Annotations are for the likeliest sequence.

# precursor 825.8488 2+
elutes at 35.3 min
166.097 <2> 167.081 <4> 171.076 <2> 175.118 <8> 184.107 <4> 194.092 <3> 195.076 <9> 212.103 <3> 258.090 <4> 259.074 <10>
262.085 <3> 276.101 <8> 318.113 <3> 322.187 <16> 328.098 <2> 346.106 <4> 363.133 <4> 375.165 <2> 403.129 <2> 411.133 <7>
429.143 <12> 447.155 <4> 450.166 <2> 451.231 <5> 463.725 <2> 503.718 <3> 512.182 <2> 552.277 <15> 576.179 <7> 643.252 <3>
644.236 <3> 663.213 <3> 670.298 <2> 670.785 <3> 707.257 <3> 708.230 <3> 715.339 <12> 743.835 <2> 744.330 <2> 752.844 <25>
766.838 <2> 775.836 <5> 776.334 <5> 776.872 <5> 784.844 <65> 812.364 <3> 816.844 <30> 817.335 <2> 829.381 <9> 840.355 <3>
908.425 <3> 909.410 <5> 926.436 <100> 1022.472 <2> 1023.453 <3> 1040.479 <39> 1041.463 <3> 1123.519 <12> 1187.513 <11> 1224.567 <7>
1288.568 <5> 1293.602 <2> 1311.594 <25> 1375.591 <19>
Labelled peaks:
y1+ +R 175.118
y2+ +F 322.187
y3+ +E 451.231
y4+ +T 552.277
y5+ +Y 715.339
y6+ +N 829.381
y7+ +P 926.436
y7++ 463.725
y8+ +N 1040.479
y9+ +M[+15.9949] 1187.513
y10+ +T 1288.568
y11+ +S 1375.591
b2+ +QM[+15.9949] 276.101
b3+ +S 363.133
y6-NH3+ 812.364
y7-H2O+ 908.425
y7-NH3+ 909.410
y8-H2O+ 1022.472
y8-NH3+ 1023.453
y9-CH4SO+ 1123.519
y10-CH4SO+ 1224.567
y11-CH4SO+ 1311.594
b2-CH4SO+ 212.103
b2-H2O+ 258.090
b2-NH3+ 259.074
b3-NH3+ 346.106
b4-NH3+ 447.155
b6-NH3+ 708.230
prec-H2O++ 816.844
prec-NH3++ 817.335
internal M[+15.9949]N 262.085
internal PNY 375.165
internal STM[+15.9949]N 450.166
What it could be:
#1 QM[+15.9949]STM[+15.9949]NPNYTEFR | high, 99%
Mods: oxidation on M2 and oxidation on M5
Share of listed intensity explained: 66%
Cleavages seen: 11 of 12
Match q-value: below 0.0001
Protein's organism: Toxoplasma gondii
Neutral mass: 1649.683 Da
Stretches of unproven order: Q1-M2

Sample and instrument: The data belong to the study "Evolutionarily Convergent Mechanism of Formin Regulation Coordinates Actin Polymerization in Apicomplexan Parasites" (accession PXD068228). The origin of the sample is Toxoplasma gondii ME49. Proteins were subjected to digestion with trypsin. Tandem mass spectra were obtained on Orbitrap Eclipse.